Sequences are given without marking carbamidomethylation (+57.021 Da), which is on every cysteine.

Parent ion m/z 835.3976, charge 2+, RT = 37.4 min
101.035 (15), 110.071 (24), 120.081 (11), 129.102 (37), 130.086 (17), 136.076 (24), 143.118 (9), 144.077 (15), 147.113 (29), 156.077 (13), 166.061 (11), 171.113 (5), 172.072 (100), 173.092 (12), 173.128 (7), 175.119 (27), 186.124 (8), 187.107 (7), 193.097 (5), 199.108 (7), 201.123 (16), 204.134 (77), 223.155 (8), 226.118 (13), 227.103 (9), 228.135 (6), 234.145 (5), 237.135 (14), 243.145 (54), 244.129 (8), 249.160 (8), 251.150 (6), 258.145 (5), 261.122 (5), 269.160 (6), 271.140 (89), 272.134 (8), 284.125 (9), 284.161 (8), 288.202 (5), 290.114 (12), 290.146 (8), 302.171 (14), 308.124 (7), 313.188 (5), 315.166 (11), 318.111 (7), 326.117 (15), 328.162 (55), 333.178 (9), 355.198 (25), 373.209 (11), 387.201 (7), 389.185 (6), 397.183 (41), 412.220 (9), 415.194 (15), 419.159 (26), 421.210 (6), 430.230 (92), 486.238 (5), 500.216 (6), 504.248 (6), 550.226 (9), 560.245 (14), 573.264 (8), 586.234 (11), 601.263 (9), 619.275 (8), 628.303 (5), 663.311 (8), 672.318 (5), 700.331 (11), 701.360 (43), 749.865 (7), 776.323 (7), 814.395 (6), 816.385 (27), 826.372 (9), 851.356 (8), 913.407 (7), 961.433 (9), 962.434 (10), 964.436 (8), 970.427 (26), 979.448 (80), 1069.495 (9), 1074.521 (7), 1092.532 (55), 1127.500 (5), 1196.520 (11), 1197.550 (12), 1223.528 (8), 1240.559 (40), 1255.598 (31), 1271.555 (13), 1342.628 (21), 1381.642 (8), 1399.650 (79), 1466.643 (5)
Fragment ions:
- 172.072: b2
- 430.230: y4
- 271.140: b3
- 979.448: y8
- 1399.650: y12
- 204.134: y2
- 1092.532: y9
- 328.162: b4
- 243.145: a3
- 701.360: y6
- 397.183: b5-H2O
- 1240.559: b11
- 129.102: y1-H2O
- 1255.598: y10
- 147.113: y1
- 816.385: y7
- 136.076: imm. Y
- 1342.628: y11
- 130.086: y1-NH3
- 144.077: a2
- 101.035: b1
- 415.194: b5
- 560.245: b6-H2O
- 226.118: int(VGS-H2O)
- 290.114: int(GSY-H2O)
- 315.166: y3-H2O
- 700.331: y12++
- 962.434: y8-H2O iso1
- 333.178: y3
- 550.226: int(YDRD)
- 227.103: int(PE)
- 143.118: int(AV-CO)
- 284.125: int(PEG)
- 961.433: y8-H2O
- 412.220: y4-H2O
- 1223.528: b11-NH3
- 663.311: y11-NH3++
- 1381.642: y12-H2O
- 186.124: y2-H2O
- 272.134: int(DR)
- 244.129: int(VGS)
- 199.108: int(PE-CO)
- 187.107: y2-NH3
- 387.201: a5
- 749.865: y13++
- 308.124: int(GSY)
- 1074.521: y9-H2O
- 228.135: int(AVG)
- 421.210: int(GSYI)
- 628.303: y10++
- 171.113: int(AV)
- 1466.643: b13
Peptide matches: {"(carb)-GAVGSYIYDRDPEGK": "99%"}
Modified residues: carbamylation on the N-terminus; Formula: C72H108N20O26; Precursor error: +3.8 ppm; Intensity explained: 72%; Cleavages seen: 13 of 14; From protein: Cysteine-rich protein 2 (CRIP2, P52943); Residues: 191-205; Organism: Homo sapiens; Neutral mass: 1668.781 Da; Residues whose order the peaks leave open: R10-D11

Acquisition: The sample material stems from Homo sapiens. The method of fragmentation was HCD.